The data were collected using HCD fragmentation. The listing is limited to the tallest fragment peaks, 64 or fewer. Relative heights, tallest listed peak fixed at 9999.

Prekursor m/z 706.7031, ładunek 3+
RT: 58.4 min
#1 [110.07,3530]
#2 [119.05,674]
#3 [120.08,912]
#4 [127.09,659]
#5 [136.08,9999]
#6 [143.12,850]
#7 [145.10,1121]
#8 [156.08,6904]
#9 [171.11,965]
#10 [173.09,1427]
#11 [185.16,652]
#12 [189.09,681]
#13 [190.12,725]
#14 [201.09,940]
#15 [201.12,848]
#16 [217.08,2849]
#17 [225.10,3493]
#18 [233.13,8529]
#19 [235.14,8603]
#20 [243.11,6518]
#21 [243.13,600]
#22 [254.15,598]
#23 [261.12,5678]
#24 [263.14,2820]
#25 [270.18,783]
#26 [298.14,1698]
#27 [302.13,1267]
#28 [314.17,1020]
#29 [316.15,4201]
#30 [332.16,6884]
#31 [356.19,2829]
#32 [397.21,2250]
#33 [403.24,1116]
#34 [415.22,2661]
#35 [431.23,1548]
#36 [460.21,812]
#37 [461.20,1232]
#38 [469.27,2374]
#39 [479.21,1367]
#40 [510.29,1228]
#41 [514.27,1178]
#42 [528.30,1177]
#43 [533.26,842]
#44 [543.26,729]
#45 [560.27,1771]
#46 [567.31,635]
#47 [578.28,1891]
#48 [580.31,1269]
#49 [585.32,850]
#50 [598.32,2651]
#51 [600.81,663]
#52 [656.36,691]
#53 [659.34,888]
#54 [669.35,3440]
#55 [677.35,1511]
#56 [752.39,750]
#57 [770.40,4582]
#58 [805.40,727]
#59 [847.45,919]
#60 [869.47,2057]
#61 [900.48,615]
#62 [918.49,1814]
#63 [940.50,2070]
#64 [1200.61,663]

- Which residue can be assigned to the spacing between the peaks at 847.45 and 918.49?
  A residue mass of 71.04, that of alanine (A), matches the observed gap of 71.04.

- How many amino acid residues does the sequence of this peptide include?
  Length: 20 residues.

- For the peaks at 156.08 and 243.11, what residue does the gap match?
  The gap equals 87.03 and corresponds to serine (S), which has a residue mass of 87.03.

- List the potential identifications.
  {"YVSEVVIGAPYAVTAELLSH": "99%"}

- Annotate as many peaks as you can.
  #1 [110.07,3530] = H immonium
#2 [119.05,674] = none
#3 [120.08,912] = none
#4 [127.09,659] = none
#5 [136.08,9999] = Y immonium
#6 [143.12,850] = int IG-CO
#7 [145.10,1121] = int TA-CO
#8 [156.08,6904] = y1
#9 [171.11,965] = int IG
#10 [173.09,1427] = int TA
#11 [185.16,652] = none
#12 [189.09,681] = int SE-CO
#13 [190.12,725] = none
#14 [201.09,940] = int AE
#15 [201.12,848] = int VT
#16 [217.08,2849] = int SE
#17 [225.10,3493] = y2-H2O
#18 [233.13,8529] = int PY-CO
#19 [235.14,8603] = y4^2
#20 [243.11,6518] = y2
#21 [243.13,600] = int EL
#22 [254.15,598] = none
#23 [261.12,5678] = int PY
#24 [263.14,2820] = b2
#25 [270.18,783] = int VIG
#26 [298.14,1698] = int VSE-H2O
#27 [302.13,1267] = int TAE
#28 [314.17,1020] = int AEL
#29 [316.15,4201] = int VSE
#30 [332.16,6884] = b3-H2O
#31 [356.19,2829] = y3
#32 [397.21,2250] = none
#33 [403.24,1116] = none
#34 [415.22,2661] = int VSEV
#35 [431.23,1548] = int PYAV
#36 [460.21,812] = none
#37 [461.20,1232] = b4-H2O
#38 [469.27,2374] = y4
#39 [479.21,1367] = b4
#40 [510.29,1228] = none
#41 [514.27,1178] = none
#42 [528.30,1177] = none
#43 [533.26,842] = none
#44 [543.26,729] = none
#45 [560.27,1771] = b5-H2O
#46 [567.31,635] = none
#47 [578.28,1891] = b5
#48 [580.31,1269] = y5-H2O
#49 [585.32,850] = none
#50 [598.32,2651] = y5
#51 [600.81,663] = y11^2
#52 [656.36,691] = none
#53 [659.34,888] = b6-H2O
#54 [669.35,3440] = y6
#55 [677.35,1511] = b6
#56 [752.39,750] = y7-H2O
#57 [770.40,4582] = y7
#58 [805.40,727] = none
#59 [847.45,919] = b8
#60 [869.47,2057] = y8
#61 [900.48,615] = b9-H2O
#62 [918.49,1814] = b9
#63 [940.50,2070] = y9
#64 [1200.61,663] = y11